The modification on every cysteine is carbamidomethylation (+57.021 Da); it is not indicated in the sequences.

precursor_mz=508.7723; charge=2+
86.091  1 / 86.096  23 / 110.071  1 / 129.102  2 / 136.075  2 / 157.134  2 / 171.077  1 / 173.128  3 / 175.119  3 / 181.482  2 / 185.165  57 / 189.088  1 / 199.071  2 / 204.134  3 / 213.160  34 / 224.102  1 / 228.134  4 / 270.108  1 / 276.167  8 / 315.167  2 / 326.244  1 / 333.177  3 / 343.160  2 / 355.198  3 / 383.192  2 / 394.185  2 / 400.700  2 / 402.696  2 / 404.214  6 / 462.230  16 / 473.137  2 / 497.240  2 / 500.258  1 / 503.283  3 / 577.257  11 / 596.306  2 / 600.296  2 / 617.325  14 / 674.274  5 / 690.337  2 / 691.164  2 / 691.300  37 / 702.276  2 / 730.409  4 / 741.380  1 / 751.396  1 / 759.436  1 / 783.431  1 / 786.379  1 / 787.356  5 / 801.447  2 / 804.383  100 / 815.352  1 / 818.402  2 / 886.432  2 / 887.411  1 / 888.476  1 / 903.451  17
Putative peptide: IVLNDGETR
Posterior probability: 0.99
Molecular formula: C42H73N13O16 | Matched intensity: 79% | Protein match: Vacuolar protein sorting-associated protein 26A (VPS26A, O75436) | Residues: 16-24 | Species: Homo sapiens | Measured neutral mass: 1015.530 Da
Fragment assignments:
86.091  1 "none" / 86.096  23 "immonium L/I" / 110.071  1 "none" / 129.102  2 "none" / 136.075  2 "none" / 157.134  2 "none" / 171.077  1 "none" / 173.128  3 "none" / 175.119  3 "y1+" / 181.482  2 "none" / 185.165  57 "a2+" / 189.088  1 "none" / 199.071  2 "none" / 204.134  3 "none" / 213.160  34 "b2+" / 224.102  1 "none" / 228.134  4 "int. LN" / 270.108  1 "none" / 276.167  8 "y2+" / 315.167  2 "none" / 326.244  1 "b3+" / 333.177  3 "none" / 343.160  2 "int. LND" / 355.198  3 "none" / 383.192  2 "none" / 394.185  2 "y7-NH3++" / 400.700  2 "none" / 402.696  2 "y7++" / 404.214  6 "none" / 462.230  16 "y4+" / 473.137  2 "none" / 497.240  2 "none" / 500.258  1 "precursor-NH3++" / 503.283  3 "none" / 577.257  11 "y5+" / 596.306  2 "none" / 600.296  2 "none" / 617.325  14 "none" / 674.274  5 "y6-NH3+" / 690.337  2 "none" / 691.164  2 "none" / 691.300  37 "y6+" / 702.276  2 "none" / 730.409  4 "none" / 741.380  1 "b7+" / 751.396  1 "none" / 759.436  1 "none" / 783.431  1 "none" / 786.379  1 "y7-H2O+" / 787.356  5 "y7-NH3+" / 801.447  2 "none" / 804.383  100 "y7+" / 815.352  1 "none" / 818.402  2 "none" / 886.432  2 "y8-NH3+" / 887.411  1 "none" / 888.476  1 "none" / 903.451  17 "y8+"

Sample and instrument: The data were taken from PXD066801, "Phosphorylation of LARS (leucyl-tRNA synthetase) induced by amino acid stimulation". Sample species: Homo sapiens. Sample conditions: strain: HEK293T; material: cells; genotype: overexpression of FLAG-tagged LARS; extract: anti-FLAG affinity purification, in-gel digest of LARS band. The protease here was trypsin. Data acquired on Orbitrap Eclipse.